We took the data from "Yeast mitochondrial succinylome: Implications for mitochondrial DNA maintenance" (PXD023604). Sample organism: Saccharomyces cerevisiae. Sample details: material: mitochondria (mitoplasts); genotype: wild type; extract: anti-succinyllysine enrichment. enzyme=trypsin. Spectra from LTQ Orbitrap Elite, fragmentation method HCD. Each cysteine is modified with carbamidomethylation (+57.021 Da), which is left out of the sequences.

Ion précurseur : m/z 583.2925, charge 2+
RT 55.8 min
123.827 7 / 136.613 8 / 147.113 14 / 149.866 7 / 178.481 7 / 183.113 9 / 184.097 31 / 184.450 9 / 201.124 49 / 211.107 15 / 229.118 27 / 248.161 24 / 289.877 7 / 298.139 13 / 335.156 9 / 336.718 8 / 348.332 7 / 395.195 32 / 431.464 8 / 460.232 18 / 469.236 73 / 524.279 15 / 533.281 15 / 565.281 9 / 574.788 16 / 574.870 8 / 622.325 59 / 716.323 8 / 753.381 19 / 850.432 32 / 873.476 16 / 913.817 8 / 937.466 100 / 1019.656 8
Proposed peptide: EVSK(succ)NLM(ox)TK
Certainty: 0.99
Formula: C48H84N12O19S
Theoretical neutral mass: 1164.5696 Da
Intensity explained: 68%
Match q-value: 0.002
Measured neutral mass: 1164.570 Da
Order not fixed by the main ion series: E1-V2, N5-L6
Peak annotations: y7 937.466, y7^2 469.236, y5 622.325, a2 201.124, y6 850.432, y3 395.195, b2 229.118, y2 248.161, b6-H2O 753.381, y7-H2O^2 460.232, b2-H2O 211.107, y1 147.113, b3-H2O 298.139